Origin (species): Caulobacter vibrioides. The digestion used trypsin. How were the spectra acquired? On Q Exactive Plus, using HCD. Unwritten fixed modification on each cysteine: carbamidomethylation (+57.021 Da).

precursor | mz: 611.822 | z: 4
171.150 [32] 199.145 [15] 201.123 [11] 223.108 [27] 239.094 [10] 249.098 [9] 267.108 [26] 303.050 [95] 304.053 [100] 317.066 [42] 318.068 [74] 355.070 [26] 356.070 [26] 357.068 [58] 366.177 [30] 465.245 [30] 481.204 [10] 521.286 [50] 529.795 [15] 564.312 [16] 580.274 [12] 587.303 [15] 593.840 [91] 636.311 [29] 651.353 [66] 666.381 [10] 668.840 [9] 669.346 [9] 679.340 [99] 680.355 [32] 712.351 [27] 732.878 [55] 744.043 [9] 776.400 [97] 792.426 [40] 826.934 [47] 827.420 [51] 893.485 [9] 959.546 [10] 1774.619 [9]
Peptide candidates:
- VVEHVDITSYDARPIIDSMRK | 0.99
Matched intensity: 53% | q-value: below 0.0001 | Taxon: Caulobacter vibrioides
Interpreted peaks: 679.340 is b6+, 776.400 is y13++, 593.840 is y10++, 651.353 is y11++, 732.878 is y12++, 521.286 is y4+, 826.934 is y14++, 792.426 is b7+, 171.150 is a2+, 366.177 is VEH internal, 465.245 is b4+, 636.311 is y5+, 267.108 is EH internal, 564.312 is b5+, 199.145 is b2+, 481.204 is EHVD internal, 959.546 is y8+, 249.098 is EH-H2O internal, 893.485 is b8+